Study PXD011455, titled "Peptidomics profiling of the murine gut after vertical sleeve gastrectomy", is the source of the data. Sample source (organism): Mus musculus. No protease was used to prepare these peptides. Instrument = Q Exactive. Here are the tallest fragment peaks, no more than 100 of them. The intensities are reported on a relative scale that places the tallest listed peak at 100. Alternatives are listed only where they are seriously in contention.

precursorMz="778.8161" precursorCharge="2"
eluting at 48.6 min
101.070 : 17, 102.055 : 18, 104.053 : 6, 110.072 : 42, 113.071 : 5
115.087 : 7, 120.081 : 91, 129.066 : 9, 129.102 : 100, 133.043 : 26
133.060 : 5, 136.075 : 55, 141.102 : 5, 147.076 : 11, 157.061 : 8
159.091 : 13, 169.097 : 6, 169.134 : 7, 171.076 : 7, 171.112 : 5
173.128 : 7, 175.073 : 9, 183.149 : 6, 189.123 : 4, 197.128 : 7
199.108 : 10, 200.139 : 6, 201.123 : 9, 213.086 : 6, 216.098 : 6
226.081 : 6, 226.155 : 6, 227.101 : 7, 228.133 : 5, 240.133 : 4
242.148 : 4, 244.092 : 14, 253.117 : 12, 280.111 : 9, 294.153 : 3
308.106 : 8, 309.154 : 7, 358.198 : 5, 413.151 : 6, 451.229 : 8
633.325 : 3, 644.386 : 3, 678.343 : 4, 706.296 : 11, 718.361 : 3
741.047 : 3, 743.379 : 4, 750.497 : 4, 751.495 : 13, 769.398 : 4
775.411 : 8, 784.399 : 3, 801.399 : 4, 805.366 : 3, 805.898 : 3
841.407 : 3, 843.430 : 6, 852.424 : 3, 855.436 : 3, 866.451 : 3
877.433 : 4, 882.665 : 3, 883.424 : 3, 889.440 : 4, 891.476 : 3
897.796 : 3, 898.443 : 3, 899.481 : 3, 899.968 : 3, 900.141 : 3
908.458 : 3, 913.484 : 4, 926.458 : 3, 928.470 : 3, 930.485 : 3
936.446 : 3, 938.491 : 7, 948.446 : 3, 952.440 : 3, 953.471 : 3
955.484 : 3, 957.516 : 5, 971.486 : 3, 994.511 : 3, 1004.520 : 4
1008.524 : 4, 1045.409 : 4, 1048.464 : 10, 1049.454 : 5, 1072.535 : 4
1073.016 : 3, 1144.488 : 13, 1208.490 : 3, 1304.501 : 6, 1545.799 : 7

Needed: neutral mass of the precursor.
Taking the proton mass 1.00728 off the m/z and then multiplying by 2 gives 1555.618 Da.

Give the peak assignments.
110.072 [immonium H], 120.081 [immonium F], 133.043 [immonium C(cam)], 147.076 [a2], 157.061 [b2-H2O], 159.091 [immonium W], 175.073 [b2], 244.092 [b3-H2O], 253.117 [y2], 294.153 [int. VHG], 413.151 [y3], 706.296 [y6], 805.366 [y7], 1045.409 [b10], 1048.464 [y9], 1144.488 [b11], 1208.490 [y10], 1304.501 [b12]

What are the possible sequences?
{"SSSSC(cam)GWVHGVC(cam)FS": 0.99}